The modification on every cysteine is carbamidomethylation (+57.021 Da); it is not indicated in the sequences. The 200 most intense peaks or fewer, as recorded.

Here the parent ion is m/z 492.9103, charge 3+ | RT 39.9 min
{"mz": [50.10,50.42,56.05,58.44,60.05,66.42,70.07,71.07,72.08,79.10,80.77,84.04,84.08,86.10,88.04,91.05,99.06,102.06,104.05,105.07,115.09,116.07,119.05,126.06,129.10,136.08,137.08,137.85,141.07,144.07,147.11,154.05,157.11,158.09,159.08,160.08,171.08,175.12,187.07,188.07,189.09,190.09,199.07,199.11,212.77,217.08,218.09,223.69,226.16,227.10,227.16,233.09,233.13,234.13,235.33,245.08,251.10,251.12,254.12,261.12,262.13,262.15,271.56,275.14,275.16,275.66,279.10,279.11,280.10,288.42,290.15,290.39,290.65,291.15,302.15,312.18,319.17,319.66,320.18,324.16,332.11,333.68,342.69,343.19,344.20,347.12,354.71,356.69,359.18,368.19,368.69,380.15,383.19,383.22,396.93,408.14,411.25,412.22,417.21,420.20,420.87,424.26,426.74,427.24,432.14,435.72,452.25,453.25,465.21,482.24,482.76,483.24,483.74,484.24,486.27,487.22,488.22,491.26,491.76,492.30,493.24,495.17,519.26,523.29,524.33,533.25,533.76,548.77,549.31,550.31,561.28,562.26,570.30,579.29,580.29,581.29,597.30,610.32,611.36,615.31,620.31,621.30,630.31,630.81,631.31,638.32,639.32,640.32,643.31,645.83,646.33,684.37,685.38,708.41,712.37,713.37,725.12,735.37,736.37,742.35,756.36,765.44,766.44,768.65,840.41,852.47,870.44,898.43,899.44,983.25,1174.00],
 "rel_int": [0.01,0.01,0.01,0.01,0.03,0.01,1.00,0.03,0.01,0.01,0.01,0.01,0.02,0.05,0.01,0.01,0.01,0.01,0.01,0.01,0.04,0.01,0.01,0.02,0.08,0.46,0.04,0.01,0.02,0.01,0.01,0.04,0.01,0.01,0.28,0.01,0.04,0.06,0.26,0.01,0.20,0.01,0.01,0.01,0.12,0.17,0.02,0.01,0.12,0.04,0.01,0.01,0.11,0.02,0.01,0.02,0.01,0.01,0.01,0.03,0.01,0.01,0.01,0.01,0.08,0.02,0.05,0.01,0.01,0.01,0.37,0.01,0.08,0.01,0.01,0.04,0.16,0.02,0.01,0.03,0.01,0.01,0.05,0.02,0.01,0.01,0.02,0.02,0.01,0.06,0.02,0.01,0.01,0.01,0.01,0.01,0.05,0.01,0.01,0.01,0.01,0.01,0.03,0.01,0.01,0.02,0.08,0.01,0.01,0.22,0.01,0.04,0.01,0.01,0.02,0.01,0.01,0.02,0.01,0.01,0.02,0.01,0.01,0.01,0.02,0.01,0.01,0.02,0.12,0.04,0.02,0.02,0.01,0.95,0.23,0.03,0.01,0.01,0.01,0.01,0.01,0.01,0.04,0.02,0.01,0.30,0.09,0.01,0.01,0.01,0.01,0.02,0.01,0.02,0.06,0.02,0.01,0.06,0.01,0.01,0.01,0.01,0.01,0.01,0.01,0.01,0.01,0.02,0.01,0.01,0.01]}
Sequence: DAPKPEPYPYGSR (firm)
Mods: none
Theoretical neutral mass: 1475.7045 Da
Precursor error: +3.1 ppm
Intensity explained: 76%
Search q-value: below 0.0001
Source protein: Glucose-6-phosphate 1-dehydrogenase (CNAG_03245, J9VSV4)
Position in protein: 462-474
Fragment assignments: 175.12 = y1 | 262.15 = y2 | 319.17 = y3 | 482.24 = y4 | 579.29 = y5 | 290.15 = y5²⁺ | 742.35 = y6 | 420.20 = y7²⁺ | 533.25 = y9²⁺ | 597.30 = y10²⁺ | 645.83 = y11²⁺ | 187.07 = b2 | 412.22 = b4 | 638.32 = b6 | 319.66 = b6²⁺ | 735.37 = b7 | 368.19 = b7²⁺ | 898.43 = b8 | 157.11 = y1-H2O | 158.09 = y1-NH3 | 302.15 = y3-NH3 | 465.21 = y4-NH3 | 561.28 = y5-H2O | 562.26 = y5-NH3 | 491.26 = b5-H2O | 620.31 = b6-H2O | 359.18 = b7-H2O²⁺ | 88.04 = a1 | 159.08 = a2 | 610.32 = a6 | 870.44 = a8 | 199.11 = PE-CO internal | 226.16 = PK internal | 227.10 = PE internal | 233.13 = PY-CO internal | 261.12 = PY internal | 324.16 = PEP internal | 452.25 = PKPE internal | 487.22 = PEPY internal | 549.31 = PKPEP internal | 712.37 = PKPEPY internal | 60.05 = imm. S | 70.07 = imm. P | 84.04 = imm. E-H2O | 84.08 = imm. K-NH3 | 102.06 = imm. E | 136.08 = imm. Y | 71.07 = imm. P M+1 | 137.08 = imm. Y M+1 | 160.08 = a2 M+1 | 188.07 = b2 M+1 | 227.16 = PK internal M+1 | 234.13 = PY-CO internal M+1 | 262.13 = PY internal M+1 | 290.65 = y5²⁺ M+1 | 291.15 = y5²⁺ M+2 | 320.18 = y3 M+1 | 368.69 = b7²⁺ M+1 | 453.25 = PKPE internal M+1 | 483.24 = y4 M+1 | 484.24 = y4 M+2 | 488.22 = PEPY internal M+1 | 533.76 = y9²⁺ M+1 | 550.31 = PKPEP internal M+1 | 580.29 = y5 M+1 | 581.29 = y5 M+2 | 639.32 = b6 M+1 | 640.32 = b6 M+2 | 646.33 = y11²⁺ M+1 | 713.37 = PKPEPY internal M+1 | 736.37 = b7 M+1 | 899.44 = b8 M+1

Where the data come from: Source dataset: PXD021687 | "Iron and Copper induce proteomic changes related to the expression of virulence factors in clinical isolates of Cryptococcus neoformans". The sample comes from Cryptococcus neoformans VNI. Proteins were digested with trypsin. The mass spectrometer was Q Exactive HF.